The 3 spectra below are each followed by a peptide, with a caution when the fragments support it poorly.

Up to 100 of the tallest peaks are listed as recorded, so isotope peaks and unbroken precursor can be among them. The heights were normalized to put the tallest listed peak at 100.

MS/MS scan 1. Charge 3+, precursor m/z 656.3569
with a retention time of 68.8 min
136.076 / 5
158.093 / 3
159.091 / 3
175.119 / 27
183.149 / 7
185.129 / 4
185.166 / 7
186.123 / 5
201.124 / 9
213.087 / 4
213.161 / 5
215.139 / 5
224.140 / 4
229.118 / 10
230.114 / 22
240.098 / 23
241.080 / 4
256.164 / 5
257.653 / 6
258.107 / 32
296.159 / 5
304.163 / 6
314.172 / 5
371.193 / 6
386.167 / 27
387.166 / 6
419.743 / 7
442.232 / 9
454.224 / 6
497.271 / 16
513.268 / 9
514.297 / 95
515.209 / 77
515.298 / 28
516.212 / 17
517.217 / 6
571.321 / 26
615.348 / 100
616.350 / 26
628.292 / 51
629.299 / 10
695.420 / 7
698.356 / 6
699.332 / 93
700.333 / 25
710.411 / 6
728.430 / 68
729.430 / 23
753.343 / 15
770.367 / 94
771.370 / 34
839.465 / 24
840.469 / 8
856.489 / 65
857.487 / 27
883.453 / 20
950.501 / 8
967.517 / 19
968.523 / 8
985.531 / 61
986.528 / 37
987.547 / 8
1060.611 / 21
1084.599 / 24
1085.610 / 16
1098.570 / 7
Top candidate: (cam)-AEQEIAALVEQLTPIER
P(correct): 0.70
Peak labels:
y5: 615.348
y4: 514.297
b7: 770.367
b6: 699.332
b4: 515.209
y6: 728.430
y7: 856.489
y8: 985.531
b5: 628.292
y8 isotope: 986.528
b7 isotope: 771.370
b2: 258.107
y4 isotope: 515.298
b3: 386.167
y1: 175.119
y7 isotope: 857.487
y5 isotope: 616.350
b6 isotope: 700.333
y7-NH3: 839.465
y9: 1084.599
y6 isotope: 729.430
b2-H2O: 240.098
a2: 230.114
b8: 883.453
y8-H2O: 967.517
b4 isotope: 516.212
y9 isotope: 1085.610
y4-NH3: 497.271
b7-NH3: 753.343
internal VE: 229.118
b5 isotope: 629.299
internal QEIA: 442.232
internal VE-CO: 201.124
y7-NH3 isotope: 840.469
y8-H2O isotope: 968.523
y7-H2O 2+: 419.743
internal LV-CO: 185.166
internal QEI: 371.193
b4 2nd isotope: 517.217
y4 2+: 257.653
y2: 304.163
internal IAA: 256.164
internal LV: 213.161
internal EIA: 314.172
internal EIA-H2O: 296.159
internal LT: 215.139
internal IA: 185.129
y1-NH3: 158.093

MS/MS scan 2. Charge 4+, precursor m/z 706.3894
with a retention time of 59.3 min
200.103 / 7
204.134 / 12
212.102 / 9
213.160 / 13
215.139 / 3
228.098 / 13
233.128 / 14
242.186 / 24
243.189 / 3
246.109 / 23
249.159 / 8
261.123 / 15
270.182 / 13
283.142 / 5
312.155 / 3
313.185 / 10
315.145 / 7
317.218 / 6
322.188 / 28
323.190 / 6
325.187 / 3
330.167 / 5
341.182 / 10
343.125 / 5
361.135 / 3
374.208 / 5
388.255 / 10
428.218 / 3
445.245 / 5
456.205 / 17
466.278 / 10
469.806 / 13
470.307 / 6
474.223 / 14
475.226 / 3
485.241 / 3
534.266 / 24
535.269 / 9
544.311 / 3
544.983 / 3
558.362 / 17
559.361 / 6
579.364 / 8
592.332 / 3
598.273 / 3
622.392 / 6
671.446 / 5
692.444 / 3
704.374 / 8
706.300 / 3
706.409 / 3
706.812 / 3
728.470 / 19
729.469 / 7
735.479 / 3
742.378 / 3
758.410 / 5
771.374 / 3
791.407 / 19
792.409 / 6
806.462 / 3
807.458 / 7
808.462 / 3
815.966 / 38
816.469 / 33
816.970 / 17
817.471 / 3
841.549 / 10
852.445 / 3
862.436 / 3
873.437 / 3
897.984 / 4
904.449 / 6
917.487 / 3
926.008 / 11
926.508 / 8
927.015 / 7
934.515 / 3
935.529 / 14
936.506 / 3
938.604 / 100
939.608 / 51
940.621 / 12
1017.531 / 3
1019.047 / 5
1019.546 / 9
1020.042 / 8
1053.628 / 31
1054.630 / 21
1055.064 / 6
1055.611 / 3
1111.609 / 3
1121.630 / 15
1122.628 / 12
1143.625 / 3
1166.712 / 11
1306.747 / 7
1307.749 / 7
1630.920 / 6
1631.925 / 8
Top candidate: IVEPYIAWGYPNLK(cam)SVNELIYKR
P(correct): 0.90
Peak labels:
y13 2+: 815.966
y13 2+ isotope: 816.469
y13 2+ 2nd isotope: 816.970
y9: 1121.630
y7: 935.529
b2: 213.160
y9 isotope: 1122.628
y15 2+: 926.008
y3: 466.278
y16 2+ isotope: 1019.546
y15 2+ isotope: 926.508
y16 2+ 2nd isotope: 1020.042
y4: 579.364
y13 isotope: 1631.925
y13-NH3 2+: 807.458
y10 isotope: 1307.749
y15 2+ 2nd isotope: 927.015
y10: 1306.747
y13: 1630.920
y16 2+: 1019.047
y15-NH3 2+: 917.487
y5: 692.444
y13 3+: 544.311
y13 2+ 3rd isotope: 817.471

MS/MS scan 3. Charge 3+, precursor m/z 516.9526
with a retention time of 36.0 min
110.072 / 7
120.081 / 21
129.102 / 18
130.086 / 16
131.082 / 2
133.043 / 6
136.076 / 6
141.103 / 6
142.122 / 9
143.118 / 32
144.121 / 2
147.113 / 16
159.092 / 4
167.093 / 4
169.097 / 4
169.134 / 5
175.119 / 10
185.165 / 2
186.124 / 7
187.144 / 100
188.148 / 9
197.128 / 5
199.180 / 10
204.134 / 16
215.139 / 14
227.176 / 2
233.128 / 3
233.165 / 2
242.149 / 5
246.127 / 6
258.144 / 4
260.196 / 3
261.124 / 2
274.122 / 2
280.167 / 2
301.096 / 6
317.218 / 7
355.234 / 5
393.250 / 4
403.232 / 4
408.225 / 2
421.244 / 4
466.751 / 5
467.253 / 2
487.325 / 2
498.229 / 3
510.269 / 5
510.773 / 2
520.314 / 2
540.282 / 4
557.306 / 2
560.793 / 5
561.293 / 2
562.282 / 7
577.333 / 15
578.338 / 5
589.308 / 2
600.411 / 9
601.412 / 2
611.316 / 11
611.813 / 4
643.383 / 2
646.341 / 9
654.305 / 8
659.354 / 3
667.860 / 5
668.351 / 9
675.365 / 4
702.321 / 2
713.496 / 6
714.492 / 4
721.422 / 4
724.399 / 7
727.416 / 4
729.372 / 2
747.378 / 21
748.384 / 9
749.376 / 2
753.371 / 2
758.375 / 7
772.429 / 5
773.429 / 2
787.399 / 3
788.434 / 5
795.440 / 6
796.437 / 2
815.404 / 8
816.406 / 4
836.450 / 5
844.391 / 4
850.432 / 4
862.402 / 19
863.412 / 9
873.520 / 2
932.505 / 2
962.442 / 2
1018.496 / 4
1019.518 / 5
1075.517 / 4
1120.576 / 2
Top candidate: no reliable match

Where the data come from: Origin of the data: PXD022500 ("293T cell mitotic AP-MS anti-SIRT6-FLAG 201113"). Material from Homo sapiens was analysed. The study asks how SIRT6 and the anaphase-promoting complex (APC/C) regulate each other during mitosis. HEK293T cells stably expressing FLAG-tagged SIRT6 or an empty vector were arrested in mitosis with paclitaxel, and anti-FLAG immunoprecipitates were analysed by affinity purification mass spectrometry to find SIRT6 interaction partners. Conditions of this sample: strain: HEK293T; material: cells; treatment: paclitaxel (mitotic arrest); time: mitosis; medium: DMEM with 10% fetal bovine serum; extract: anti-FLAG immunoprecipitation, in-gel digest. Proteins were proteolysed with trypsin. Which instrument and fragmentation? Q Exactive HF and HCD.